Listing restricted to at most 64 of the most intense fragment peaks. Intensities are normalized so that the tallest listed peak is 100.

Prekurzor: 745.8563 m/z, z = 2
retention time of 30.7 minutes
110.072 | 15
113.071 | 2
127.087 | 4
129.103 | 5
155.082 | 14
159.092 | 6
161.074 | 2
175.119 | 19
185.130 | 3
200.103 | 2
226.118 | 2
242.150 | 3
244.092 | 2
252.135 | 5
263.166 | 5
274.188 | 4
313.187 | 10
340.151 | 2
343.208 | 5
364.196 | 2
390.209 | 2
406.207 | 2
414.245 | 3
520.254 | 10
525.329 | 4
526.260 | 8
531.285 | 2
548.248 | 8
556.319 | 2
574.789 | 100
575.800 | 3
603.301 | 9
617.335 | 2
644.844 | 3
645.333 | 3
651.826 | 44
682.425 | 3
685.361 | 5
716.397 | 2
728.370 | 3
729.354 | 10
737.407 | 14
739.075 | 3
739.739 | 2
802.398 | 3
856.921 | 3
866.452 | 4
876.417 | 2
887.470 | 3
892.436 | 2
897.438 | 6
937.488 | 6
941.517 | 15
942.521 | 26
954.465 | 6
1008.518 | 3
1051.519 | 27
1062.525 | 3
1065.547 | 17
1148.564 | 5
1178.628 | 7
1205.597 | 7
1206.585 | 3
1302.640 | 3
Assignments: 127.087 PG-CO internal; 155.082 PG internal; 161.074 a2; 175.119 y1; 252.135 PGP internal; 343.208 y3; 406.207 PGPPG internal; 414.245 y4; 526.260 y11 2+; 556.319 y6; 574.789 y12 2+; 603.301 y13 2+; 651.826 y14 2+; 685.361 y7; 897.438 y9; 954.465 y10; 1051.519 y11; 1148.564 y12; 1205.597 y13; 1302.640 y14
Hits:
1. GMPGPPGPDEAAAPAR (firm)
Mods: none
Chemical formula: C63H99N19O21S
Precursor mass error: -0.2 ppm
Explained intensity: 54%
Bond coverage: 11 of 15
Protein match: DNA-directed DNA polymerase (FRAAL0612, Q0RT17)
Precursor neutral mass: 1489.698 Da
Order not fixed by the main ion series: G1-M2, P8-D9, P14-A15

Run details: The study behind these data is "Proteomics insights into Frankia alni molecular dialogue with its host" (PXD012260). Taxonomy: Frankia alni ACN14a. Recorded for this sample: strain: ACN14a. Enzyme: trypsin. Source instrument: Q Exactive.